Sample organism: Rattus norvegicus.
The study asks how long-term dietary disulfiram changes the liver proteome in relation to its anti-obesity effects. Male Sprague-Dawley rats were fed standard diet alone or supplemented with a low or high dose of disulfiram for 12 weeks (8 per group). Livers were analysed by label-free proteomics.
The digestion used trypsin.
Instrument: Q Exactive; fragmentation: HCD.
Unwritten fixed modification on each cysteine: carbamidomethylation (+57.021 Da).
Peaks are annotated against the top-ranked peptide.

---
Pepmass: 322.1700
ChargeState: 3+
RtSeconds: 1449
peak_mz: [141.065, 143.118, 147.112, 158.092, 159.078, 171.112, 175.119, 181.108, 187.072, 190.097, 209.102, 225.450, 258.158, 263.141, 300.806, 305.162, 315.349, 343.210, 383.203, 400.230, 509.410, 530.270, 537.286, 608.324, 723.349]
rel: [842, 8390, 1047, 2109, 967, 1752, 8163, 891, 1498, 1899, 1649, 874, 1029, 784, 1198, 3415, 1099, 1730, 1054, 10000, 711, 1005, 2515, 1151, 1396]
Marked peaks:
y1 +R: 175.119
y3 +PA: 343.210
y4 +G: 400.230
y5 +H: 537.286
y6 +A: 608.324
y7 +D: 723.349
b2 +AV: 171.112
y1-NH3: 158.092
y4-NH3: 383.203
a2: 143.118
internal AD-CO: 159.078
internal AH-CO: 181.108
internal AD: 187.072
internal AH: 209.102
Plausible peptides:
1) AVADAHGPAR	confident
PTMs: none
Monoisotopic mass: 963.4886 Da
Backbone bonds with an ion: 7 of 9
Source protein: Hydroxyproline dehydrogenase (Prodh2, Q2V057)
Residues: 144-153
Taxon: Rattus norvegicus
Neutral mass: 963.488 Da
Residues whose order the peaks leave open: A1-V2, P8-A9